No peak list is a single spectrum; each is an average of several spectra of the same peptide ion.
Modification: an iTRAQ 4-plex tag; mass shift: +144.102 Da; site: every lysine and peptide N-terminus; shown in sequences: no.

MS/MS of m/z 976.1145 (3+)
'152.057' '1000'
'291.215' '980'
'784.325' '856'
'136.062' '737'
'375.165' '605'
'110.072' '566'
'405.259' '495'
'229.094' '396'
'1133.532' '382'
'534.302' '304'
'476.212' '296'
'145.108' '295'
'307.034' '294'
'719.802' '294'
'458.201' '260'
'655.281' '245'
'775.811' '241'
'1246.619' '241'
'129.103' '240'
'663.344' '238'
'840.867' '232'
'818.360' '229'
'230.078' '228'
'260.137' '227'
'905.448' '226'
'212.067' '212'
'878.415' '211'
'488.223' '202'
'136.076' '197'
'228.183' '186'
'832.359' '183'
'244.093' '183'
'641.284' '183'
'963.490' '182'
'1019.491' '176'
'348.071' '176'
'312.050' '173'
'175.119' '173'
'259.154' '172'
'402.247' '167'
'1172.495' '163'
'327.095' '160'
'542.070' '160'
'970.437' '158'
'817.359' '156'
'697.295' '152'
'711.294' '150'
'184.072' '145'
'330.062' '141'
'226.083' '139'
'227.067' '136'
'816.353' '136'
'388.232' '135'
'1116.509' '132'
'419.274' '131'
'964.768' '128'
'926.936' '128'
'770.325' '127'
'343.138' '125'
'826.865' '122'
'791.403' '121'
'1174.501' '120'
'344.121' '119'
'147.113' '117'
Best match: DDTPNENQNHEEIINNNQEENK
Certainty: 99%
Mods: only the fixed ones
Molecular formula: C112[13C]6H184N36[15N]2O49
Theoretical neutral mass: 2925.3216 Da
Bond coverage: 17 of 21
Residues whose order the peaks leave open: P4-E6, N7-N9
Labelled peaks:
immonium H	110.072
cleaved tag	145.108
int. NE-H2O	226.083
int. NN	229.094
int. NE	244.093
b(1)	260.137
y(1)	291.215
int. NNN	343.138
b(2)	375.165
y(2)-NH3	388.232
y(2)	405.259
b(3)-H2O	458.201
b(3)	476.212
y(3)	534.302
b(10)++	655.281
y(4)	663.344
int. PNENQN	697.295
b(11)-NH3++	711.294
b(11)++	719.802
b(12)-NH3++	775.811
b(12)++	784.325
y(5)	791.403
b(6)	816.353
b(13)-NH3++	832.359
b(13)++	840.867
y(6)	905.448
parent-NH3+++	970.437
y(7)	1019.491
y(8)-NH3	1116.509
y(8)	1133.532
b(9)	1172.495
y(9)	1246.619

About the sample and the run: The biological source of the sample is Plasmodium falciparum. Fragment ions were generated by HCD.